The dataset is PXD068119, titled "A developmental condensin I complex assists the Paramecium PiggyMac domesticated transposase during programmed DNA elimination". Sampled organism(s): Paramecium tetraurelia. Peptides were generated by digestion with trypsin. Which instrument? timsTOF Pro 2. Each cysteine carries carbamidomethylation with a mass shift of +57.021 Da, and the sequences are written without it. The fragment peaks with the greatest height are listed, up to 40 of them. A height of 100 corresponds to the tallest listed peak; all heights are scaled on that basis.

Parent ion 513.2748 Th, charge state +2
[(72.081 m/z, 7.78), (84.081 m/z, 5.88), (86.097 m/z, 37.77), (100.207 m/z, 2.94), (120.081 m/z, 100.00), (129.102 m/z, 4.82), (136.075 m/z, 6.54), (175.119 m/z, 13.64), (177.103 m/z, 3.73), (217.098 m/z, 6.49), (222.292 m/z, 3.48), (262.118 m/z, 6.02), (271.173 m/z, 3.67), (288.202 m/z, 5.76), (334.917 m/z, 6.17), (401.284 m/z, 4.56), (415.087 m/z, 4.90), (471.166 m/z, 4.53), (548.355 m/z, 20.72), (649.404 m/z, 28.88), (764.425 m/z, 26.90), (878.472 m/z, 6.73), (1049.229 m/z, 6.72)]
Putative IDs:
- FNDTFILR, very high
PTMs: none; Precursor mass error: +0.8 ppm; Share of listed intensity explained: 80%; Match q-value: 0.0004
Assigned peaks:
| m/z | ion |
|---|---|
| 86.097 | imm. L/I |
| 120.081 | imm. F |
| 175.119 | y1 |
| 262.118 | b2 |
| 271.173 | y2-17 |
| 288.202 | y2 |
| 401.284 | y3 |
| 548.355 | y4 |
| 649.404 | y5 |
| 764.425 | y6 |
| 878.472 | y7 |